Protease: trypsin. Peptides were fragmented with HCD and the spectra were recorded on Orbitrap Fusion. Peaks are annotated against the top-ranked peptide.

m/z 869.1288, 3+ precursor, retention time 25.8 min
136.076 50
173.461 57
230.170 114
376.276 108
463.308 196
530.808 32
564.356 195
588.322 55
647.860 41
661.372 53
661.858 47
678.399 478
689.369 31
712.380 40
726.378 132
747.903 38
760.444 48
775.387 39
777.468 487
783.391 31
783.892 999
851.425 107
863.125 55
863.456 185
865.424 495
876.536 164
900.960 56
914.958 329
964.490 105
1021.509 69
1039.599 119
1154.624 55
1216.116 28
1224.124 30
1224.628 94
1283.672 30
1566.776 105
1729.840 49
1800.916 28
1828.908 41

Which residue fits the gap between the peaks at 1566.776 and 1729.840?
For a gap of 163.064, the match is tyrosine (Y), with residue mass 163.063.

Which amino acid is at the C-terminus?
K = lysine.

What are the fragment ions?
y1 at 376.276 | y2 at 463.308 | y3 at 564.356 | y4 at 678.399 | y5 at 777.468 | y6 at 876.536 | y7 at 1039.599 | y8 at 1154.624 | y9 at 1283.672 | b9^2 at 588.322 | b10^2 at 661.858 | b11^2 at 726.378 | b12 at 1566.776 | b12^2 at 783.892 | b13 at 1729.840 | b13^2 at 865.424 | b14 at 1828.908 | b14^2 at 914.958 | b15^2 at 964.490 | b16^2 at 1021.509 | y4-NH3 at 661.372 | y5-NH3 at 760.444 | a14 at 1800.916 | parent-H2O^3 at 863.125 | parent-NH3^3 at 863.456 | immonium Y at 136.076 | tag ion at 230.170

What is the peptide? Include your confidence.
[TMT6plex]-SFRPAAQTSFEDYVVNTSK[TMT6plex]
Est. probability: 99%
Lower-ranked matches: none

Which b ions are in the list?
b9, b10, b11, b12, b13, b14, b15 and b16.

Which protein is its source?
E3 ubiquitin-protein ligase TRIM36 (TRIM36, Q9NQ86), residues 384 to 402.

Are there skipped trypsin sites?
Missed sites: 0.

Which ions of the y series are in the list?
y1, y2, y3, y4, y5, y6, y7, y8 and y9.